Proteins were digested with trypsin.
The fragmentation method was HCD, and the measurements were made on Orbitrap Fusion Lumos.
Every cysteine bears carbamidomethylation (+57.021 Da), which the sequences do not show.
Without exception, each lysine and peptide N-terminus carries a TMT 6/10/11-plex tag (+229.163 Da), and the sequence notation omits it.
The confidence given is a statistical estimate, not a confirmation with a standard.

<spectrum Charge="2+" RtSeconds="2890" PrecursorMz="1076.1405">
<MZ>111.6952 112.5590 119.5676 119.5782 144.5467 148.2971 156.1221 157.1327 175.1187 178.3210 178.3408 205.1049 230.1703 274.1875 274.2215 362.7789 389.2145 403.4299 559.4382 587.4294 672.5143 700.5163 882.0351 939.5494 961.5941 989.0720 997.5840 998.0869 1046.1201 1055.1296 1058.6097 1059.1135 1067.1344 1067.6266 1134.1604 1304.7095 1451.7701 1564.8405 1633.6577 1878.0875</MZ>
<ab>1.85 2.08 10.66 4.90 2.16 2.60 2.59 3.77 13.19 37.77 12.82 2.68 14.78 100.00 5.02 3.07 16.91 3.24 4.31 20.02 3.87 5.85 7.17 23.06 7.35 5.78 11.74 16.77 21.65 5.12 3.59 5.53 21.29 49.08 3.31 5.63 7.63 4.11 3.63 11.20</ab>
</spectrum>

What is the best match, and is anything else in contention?
1. KLFNLSKEDDVR [very high, 99%]

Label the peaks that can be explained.
y2 = 274.19; parent-NH3++ = 1067.63; b10++ = 939.55; parent-H2O++ = 1067.13; b1 = 587.43; y3 = 389.21; whole tag = 230.17; y1 = 175.12; b10 = 1878.09; y10 = 1451.77; b9++ = 882.04; b2 = 700.52; b11++ = 989.07; y9 = 1304.71; a1 = 559.44; y11 = 1564.84; a2 = 672.51

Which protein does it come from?
Small ribosomal subunit protein eS6 (RPS6, P62753), residues 143 to 154.

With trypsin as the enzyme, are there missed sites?
Cleavage was missed after K1 and K7, for a total of 2.

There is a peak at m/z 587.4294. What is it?
The ion b1 gives the peak at m/z 587.4294; it corresponds to the first residue (K), charge 1+.

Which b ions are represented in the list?
b1, b2, b9, b10 and b11.